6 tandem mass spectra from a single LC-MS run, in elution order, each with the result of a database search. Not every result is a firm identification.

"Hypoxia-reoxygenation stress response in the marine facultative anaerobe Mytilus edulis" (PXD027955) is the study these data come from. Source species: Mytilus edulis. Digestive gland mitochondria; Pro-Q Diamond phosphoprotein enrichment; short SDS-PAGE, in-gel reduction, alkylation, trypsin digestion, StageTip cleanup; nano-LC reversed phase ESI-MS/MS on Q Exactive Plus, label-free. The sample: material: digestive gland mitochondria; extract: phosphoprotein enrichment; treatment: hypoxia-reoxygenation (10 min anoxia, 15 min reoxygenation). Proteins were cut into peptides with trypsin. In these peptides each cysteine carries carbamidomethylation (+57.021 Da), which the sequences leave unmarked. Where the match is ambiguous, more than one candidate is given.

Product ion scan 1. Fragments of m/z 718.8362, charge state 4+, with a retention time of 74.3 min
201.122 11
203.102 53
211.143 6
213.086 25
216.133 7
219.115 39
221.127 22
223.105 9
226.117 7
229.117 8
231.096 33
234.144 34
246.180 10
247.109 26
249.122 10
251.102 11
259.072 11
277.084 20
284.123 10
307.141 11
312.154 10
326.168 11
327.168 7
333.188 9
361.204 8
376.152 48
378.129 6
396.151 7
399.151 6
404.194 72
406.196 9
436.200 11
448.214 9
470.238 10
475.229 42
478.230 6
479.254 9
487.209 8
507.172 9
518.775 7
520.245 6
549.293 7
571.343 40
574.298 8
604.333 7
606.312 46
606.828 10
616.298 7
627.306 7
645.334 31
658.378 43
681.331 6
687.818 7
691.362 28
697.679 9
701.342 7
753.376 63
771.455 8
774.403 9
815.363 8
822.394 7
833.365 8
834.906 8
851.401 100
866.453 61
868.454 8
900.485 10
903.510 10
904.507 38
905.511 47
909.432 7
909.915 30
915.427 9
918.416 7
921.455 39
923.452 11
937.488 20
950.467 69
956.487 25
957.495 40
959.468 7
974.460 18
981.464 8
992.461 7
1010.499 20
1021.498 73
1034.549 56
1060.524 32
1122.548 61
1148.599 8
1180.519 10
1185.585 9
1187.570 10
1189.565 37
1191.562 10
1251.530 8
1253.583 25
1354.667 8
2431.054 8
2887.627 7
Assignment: TEM(ox)EVEEEQTKDEKNPALFGLSDSK picked at isotope +2
Estimated probability: 90%
Lower-ranked matches: TEM(ox)EVEEEQTKDEKN(deam)PALFGLSDSK picked at isotope +1 (prob. 5%)
Calculated monoisotopic mass: 2869.3175 Da
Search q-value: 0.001
Protein: Small ribosomal subunit protein mS25 (MEDL_35000, A0A8S3SXW2)
Measured neutral mass: 2871.316 Da (M+2 peak)
Ion assignments under the best match:
y2: 234.144
y4: 436.200
y5: 549.293
y6: 606.312
y7: 753.376
y8: 866.453
y9: 937.488
y10: 1034.549
y11: 1148.599
b2: 231.096
b3: 378.129
b4: 507.172
y2-H2O: 216.133
b2-H2O: 213.086
a2: 203.102
int. M(ox)EV: 376.152
int. DEKN: 487.209

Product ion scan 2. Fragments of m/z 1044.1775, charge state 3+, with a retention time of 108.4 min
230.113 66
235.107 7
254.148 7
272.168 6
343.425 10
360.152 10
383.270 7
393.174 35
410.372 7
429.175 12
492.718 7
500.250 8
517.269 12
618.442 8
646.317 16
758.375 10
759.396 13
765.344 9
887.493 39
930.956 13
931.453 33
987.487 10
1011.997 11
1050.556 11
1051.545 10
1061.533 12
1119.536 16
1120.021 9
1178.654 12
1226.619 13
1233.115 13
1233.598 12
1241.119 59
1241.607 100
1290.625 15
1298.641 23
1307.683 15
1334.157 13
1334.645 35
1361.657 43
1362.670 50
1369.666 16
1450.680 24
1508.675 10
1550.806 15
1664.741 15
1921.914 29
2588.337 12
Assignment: TQYAANPFDSINEEEIEKYKIEVENR picked at isotope +1
Estimated probability: 65%
Lower-ranked matches: TQYAAN(deam)PFDSINEEEIEKYKIEVENR (prob. 20%); TQYAANPFDSIN(deam)EEEIEKYKIEVENR (prob. 5%)
Protein: ADD (MEDL_12448, A0A8S3QPR8)
Measured neutral mass: 3129.511 Da (M+1 peak)
Ion assignments under the best match:
y4: 517.269
y5: 646.317
y6: 759.396
y7: 887.493
y8: 1050.556
y9: 1178.654
y10: 1307.683
y15: 1921.914
y17^2+: 1061.533
y20^2+: 1241.119
y24^2+: 1450.680
b2: 230.113
b3: 393.174
y4-NH3: 500.250
b21-H2O^2+: 1233.598
int. PFD: 360.152

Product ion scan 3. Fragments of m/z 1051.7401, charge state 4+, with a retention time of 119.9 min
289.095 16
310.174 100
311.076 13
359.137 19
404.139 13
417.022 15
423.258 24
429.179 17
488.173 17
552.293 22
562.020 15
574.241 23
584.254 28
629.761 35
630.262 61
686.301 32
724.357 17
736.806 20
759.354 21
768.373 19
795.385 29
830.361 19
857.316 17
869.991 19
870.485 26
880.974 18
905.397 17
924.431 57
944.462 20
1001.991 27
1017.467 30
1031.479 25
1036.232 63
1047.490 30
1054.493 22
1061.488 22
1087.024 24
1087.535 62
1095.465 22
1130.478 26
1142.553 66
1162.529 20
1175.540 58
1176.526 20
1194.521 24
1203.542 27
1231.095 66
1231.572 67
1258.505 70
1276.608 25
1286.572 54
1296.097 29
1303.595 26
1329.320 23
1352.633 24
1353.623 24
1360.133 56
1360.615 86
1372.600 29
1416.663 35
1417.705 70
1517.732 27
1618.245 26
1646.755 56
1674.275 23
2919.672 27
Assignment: M(ox)AGTEVDHICQLIEECQ(deam)GLDKIETLQNHENEEIYK
Estimated probability: 55%
Lower-ranked matches: M(ox)AGTEVDHICQLIEECQGLDKIETLQNHENEEIYK picked at isotope +1 (prob. 35%)
Protein: Importin subunit alpha (MEDL_68269, A0A8S3VH45)
Measured neutral mass: 4202.931 Da
Ion assignments under the best match:
y2: 310.174
y3: 423.258
y4: 552.293
y6: 795.385
y7: 924.431
y8: 1061.488
y9: 1175.540
y10: 1303.595
y11: 1416.663
y12: 1517.732
y12^2+: 759.354
y13: 1646.755
y15^2+: 944.462
y16^2+: 1001.991
y18^2+: 1087.024
y20^2+: 1231.572
y21^2+: 1296.097
y22^2+: 1360.615
y27^2+: 1674.275
y31^3+: 1276.608
b8^2+: 429.179
b10: 1130.478
b11: 1258.505
b11^2+: 629.761
b12^2+: 686.301
y10-NH3: 1286.572
y19-H2O^2+: 1142.553
b4-H2O: 359.137
b5-H2O: 488.173
b11-CH4SO: 1194.521
precursor-NH3^4+: 1047.490
int. CQ: 289.095
y18^2+ 13C: 1087.535

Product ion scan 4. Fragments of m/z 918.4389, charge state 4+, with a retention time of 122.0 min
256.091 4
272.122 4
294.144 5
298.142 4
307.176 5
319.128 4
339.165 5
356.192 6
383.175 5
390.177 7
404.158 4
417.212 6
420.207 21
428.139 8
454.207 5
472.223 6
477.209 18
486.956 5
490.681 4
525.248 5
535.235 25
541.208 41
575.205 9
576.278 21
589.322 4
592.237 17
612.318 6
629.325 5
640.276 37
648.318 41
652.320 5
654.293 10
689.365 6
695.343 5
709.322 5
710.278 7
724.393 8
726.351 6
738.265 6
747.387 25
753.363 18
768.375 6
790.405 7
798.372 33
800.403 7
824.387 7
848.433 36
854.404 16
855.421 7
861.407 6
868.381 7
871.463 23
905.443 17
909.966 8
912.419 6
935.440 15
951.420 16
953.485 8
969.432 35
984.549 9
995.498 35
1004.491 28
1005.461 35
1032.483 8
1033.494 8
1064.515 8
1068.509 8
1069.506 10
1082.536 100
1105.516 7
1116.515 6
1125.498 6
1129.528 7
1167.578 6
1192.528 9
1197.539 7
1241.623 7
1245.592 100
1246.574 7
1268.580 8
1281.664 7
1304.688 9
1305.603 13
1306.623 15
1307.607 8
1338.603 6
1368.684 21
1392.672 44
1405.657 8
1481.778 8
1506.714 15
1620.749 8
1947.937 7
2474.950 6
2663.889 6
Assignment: LSDKGQNDFGTGQTLVNATPGPMAAEVDTLVSCM(ox)K picked at isotope +2
Estimated probability: 90%
Lower-ranked matches: n/a
Calculated monoisotopic mass: 3667.7168 Da
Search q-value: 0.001
Measured neutral mass: 3669.726 Da (M+2 peak)
Ion assignments:
y2: 294.144
y4: 541.208
y5: 640.276
y6: 753.363
y7: 854.404
y8: 969.432
y9: 1068.509
y10: 1197.539
y11: 1268.580
y16^2+: 861.407
b6: 629.325
b9: 1005.461
b19: 1947.937
y3-CH4SO: 390.177
y4-CH4SO: 477.209
y5-CH4SO: 576.278
y6-CH4SO: 689.365
y7-CH4SO: 790.405
y8-H2O: 951.420
b3-H2O: 298.142
b7-NH3: 726.351
b30-NH3^2+: 1506.714
int. AAE: 272.122
int. PGPM: 383.175
int. PGPMA: 454.207
int. PGPMAA: 525.248
y9 13C: 1069.506

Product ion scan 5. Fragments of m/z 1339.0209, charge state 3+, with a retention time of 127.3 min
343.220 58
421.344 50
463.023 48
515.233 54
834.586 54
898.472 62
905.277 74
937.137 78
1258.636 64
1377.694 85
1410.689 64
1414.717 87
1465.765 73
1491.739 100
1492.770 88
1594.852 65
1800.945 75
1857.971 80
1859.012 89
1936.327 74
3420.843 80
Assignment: ELPDEDKIELAVINPAYVM(ox)GPVINGSQCTSLEIVKR picked at isotope +1
Estimated probability: 50%
Lower-ranked matches: ELPDEDKIELAVIN(deam)PAYVM(ox)GPVINGSQCTSLEIVKR (prob. 5%)
Measured neutral mass: 4014.041 Da (M+1 peak)
Ion assignments under the best match:
y12: 1377.694
y13: 1491.739
y16: 1800.945
y17: 1857.971
b13: 1465.765

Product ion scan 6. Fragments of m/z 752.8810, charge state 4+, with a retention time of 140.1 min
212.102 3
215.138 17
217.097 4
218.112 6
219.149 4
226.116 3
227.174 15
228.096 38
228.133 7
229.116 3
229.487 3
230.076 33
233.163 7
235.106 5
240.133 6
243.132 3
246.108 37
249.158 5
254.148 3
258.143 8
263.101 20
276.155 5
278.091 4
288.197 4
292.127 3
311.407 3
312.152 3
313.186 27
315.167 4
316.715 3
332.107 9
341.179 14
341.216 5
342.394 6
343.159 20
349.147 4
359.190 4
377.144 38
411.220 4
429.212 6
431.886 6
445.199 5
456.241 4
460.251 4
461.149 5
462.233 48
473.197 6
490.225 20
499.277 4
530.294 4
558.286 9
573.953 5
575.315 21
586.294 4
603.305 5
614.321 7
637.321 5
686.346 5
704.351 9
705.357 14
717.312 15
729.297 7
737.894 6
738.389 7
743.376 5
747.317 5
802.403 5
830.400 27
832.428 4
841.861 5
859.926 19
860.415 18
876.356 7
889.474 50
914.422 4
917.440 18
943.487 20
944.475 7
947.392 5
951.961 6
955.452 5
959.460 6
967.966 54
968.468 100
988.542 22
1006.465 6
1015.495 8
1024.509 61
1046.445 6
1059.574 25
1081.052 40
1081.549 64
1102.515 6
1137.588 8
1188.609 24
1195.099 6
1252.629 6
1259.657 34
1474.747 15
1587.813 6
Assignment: SGTIFDNILITDDESKAEAVGKELWEK
Estimated probability: 75%
Lower-ranked matches: n/a
Measured neutral mass: 3007.495 Da
Ion assignments:
y2: 276.155
y3: 462.233
y4: 575.315
y5: 704.351
y7: 889.474
y8: 988.542
y9: 1059.574
y9^2+: 530.294
y10: 1188.609
y11: 1259.657
y13^2+: 737.894
y15^2+: 859.926
y16^2+: 917.440
y17^2+: 967.966
y18^2+: 1024.509
y19^2+: 1081.052
y20^2+: 1137.588
b3: 246.108
b4: 359.190
y2-H2O: 258.143
y3-NH3: 445.199
y4-NH3: 558.286
y5-H2O: 686.346
y10-NH3^2+: 586.294
y17-NH3^2+: 959.460
y18-H2O^2+: 1015.495
b3-H2O: 228.096
b4-H2O: 341.179
b7-H2O: 717.312
b8-H2O: 830.400
b9-H2O: 943.487
b9-NH3: 944.475
a3: 218.112
int. TI: 215.138
int. IL: 227.174
int. NI: 228.133
int. DN: 230.076
int. FD-CO: 235.106
int. EL: 243.132
int. FD: 263.101
int. GKE: 315.167
int. TDD: 332.107
int. NIL: 341.216
int. DNI: 343.159
int. FDN: 377.144
int. ELW: 429.212
int. DNIL: 456.241
int. TDDE: 461.149
int. IFDN: 490.225
y13^2+ 13C: 738.389
y17^2+ 13C: 968.468
y19^2+ 13C: 1081.549